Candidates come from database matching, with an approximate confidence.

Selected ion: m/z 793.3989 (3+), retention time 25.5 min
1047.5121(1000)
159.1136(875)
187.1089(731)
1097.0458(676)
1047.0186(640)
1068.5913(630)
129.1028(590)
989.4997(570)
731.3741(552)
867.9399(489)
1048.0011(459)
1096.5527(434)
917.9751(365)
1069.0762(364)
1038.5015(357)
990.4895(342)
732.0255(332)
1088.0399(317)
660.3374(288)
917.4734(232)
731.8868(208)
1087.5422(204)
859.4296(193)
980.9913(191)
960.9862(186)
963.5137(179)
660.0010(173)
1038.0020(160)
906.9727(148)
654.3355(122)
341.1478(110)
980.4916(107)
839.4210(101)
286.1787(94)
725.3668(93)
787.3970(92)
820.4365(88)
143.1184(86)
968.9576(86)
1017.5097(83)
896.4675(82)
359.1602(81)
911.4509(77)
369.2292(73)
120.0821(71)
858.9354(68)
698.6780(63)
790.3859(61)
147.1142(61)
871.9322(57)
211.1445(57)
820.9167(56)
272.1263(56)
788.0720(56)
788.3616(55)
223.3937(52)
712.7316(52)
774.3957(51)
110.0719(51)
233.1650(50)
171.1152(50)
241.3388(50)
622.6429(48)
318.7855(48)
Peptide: SVVDGSVGTDEFVFERERPPR [90%]
Elemental formula: C103H160N30O35
Mass error: +3.6 ppm
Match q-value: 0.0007
Protein match: Phosphoenolpyruvate synthase (C3Y92_01910, A0A4P6HTA3)
Neutral mass: 2377.175 Da
Residues the ladder does not order: S1-V2, T9-R18, P19-R21
Marked peaks: {"y18^2+i": 1047.5121, "a2": 159.1136, "b2": 187.1089, "y19^2+i": 1097.0458, "y18^2": 1047.0186, "y8-H2O": 1068.5913, "y17^2": 989.4997, "y14^2": 867.9399, "y19^2": 1096.5527, "y15^2+i": 917.9751, "y18-NH3^2": 1038.5015, "y19-NH3^2": 1088.0399, "y15^2": 917.4734, "y19-H2O^2": 1087.5422, "y14-NH3^2": 859.4296, "y17-NH3^2": 980.9913, "y16^2": 960.9862, "y18-H2O^2": 1038.0020, "y17-H2O^2": 980.4916, "y13^2": 839.4210, "b3": 286.1787, "prec-H2O^3": 787.3970, "int. VDGS": 359.1602, "y3": 369.2292, "immonium F": 120.0821, "y14-H2O^2": 858.9354, "int. VDG": 272.1263}

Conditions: Experimental condition: material: cells; genotype: wild type; treatment: electron donor: ethanol; dose: 20 mM; medium: sulfate basal medium with cobalt and vitamin B12; time: mid-exponential phase. Protease: trypsin. Peptides were fragmented with HCD and the spectra were recorded on Orbitrap Exploris 480.